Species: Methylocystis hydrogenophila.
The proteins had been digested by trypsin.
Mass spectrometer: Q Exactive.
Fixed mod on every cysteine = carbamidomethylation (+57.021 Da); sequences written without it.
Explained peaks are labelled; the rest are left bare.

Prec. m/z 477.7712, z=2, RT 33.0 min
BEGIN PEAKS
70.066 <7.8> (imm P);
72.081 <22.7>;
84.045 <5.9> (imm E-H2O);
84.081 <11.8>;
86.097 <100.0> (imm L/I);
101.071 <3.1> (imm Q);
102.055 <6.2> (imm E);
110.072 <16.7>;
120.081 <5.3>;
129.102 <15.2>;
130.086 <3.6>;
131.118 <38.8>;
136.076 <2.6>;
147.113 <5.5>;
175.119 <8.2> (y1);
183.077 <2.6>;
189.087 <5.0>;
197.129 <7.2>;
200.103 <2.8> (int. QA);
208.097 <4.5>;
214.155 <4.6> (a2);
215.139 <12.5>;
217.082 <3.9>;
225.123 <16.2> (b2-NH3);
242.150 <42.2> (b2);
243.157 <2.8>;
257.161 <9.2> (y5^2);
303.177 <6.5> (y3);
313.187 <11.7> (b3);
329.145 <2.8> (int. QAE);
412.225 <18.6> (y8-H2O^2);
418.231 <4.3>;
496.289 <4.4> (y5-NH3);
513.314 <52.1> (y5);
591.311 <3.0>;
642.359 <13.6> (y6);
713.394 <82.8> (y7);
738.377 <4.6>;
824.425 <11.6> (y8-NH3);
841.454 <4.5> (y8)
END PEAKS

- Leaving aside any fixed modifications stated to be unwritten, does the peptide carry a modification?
  Negative.

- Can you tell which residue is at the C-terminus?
  Arginine, symbol R.

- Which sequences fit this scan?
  {"LQAEPLGAR": 0.99}

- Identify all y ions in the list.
  y1, y3, y5, y6, y7 and y8.